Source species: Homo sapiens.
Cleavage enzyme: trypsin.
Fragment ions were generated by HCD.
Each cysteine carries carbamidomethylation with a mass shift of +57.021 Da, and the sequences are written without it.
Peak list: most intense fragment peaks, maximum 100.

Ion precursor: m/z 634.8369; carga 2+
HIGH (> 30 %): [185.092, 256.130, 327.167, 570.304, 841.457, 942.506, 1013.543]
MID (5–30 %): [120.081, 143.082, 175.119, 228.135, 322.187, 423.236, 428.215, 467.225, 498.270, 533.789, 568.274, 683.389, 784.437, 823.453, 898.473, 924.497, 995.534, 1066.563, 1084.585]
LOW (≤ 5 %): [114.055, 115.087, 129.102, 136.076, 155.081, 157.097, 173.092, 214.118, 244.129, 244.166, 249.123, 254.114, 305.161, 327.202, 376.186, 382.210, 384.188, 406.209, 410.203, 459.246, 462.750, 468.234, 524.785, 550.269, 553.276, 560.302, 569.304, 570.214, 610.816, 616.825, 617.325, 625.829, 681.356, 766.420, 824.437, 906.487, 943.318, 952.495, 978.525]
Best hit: [+42.0106]-AAAATGTIFTFR
Confidence: confident
Modifications: acetylation on the N-terminus
Matched intensity: 93%
Cleavages seen: 11 of 11
Protein: Plasma serine protease inhibitor (SERPINA5, P05154)
Position in protein: 362-373
Precursor neutral mass: 1267.659 Da
Explained peaks: b3 256.130 | b2 185.092 | y8 942.506 | y7 841.457 | y9 1013.543 | b4 327.167 | y4 570.304 | y9-H2O 995.534 | y6 784.437 | y5 683.389 | a3 228.135 | y3 423.236 | y8-H2O 924.497 | b5 428.215 | y9-H2O++ 498.270 | y1 175.119 | b7-H2O 568.274 | y2 322.187 | y7-H2O 823.453 | y10-H2O 1066.563 | internal-AA 143.082 | b6-H2O 467.225 | immonium F 120.081 | y10-H2O++ 533.789 | y10 1084.585 | internal-AT 173.092 | b5-H2O 410.203 | y7-NH3 824.437 | y8-H2O++ 462.750 | y11-H2O++ 569.304 | b8-H2O 681.356 | a2 157.097 | prec-H2O++ 625.829 | internal-AA-CO 115.087 | y4-NH3 553.276 | internal-AAA 214.118 | y3-NH3 406.209 | b1 114.055 | y2-NH3 305.161 | internal-AAT 244.129 | y6-H2O 766.420 | internal-FT 249.123 | internal-AT-H2O 155.081